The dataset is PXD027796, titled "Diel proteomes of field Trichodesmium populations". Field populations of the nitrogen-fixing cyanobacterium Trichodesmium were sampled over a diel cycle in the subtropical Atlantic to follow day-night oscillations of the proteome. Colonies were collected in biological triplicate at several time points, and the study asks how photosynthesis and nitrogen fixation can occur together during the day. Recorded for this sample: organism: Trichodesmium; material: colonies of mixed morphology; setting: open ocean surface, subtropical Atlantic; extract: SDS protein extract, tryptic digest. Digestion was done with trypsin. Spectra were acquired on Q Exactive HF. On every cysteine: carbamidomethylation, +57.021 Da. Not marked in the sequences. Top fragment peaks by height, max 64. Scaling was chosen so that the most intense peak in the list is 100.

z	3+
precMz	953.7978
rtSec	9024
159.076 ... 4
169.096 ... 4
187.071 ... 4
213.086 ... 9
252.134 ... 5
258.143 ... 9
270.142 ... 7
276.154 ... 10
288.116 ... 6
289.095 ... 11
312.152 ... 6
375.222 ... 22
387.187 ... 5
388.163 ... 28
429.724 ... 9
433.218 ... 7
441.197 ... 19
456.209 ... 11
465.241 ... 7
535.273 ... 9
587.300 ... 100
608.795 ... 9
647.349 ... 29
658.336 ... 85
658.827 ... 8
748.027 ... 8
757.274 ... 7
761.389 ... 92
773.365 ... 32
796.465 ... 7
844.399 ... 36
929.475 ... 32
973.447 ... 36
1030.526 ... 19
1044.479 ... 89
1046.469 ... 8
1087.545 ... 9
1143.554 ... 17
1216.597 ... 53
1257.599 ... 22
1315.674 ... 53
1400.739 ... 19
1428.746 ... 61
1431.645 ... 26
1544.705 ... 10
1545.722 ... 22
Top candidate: unassigned
Neutral mass: 2858.372 Da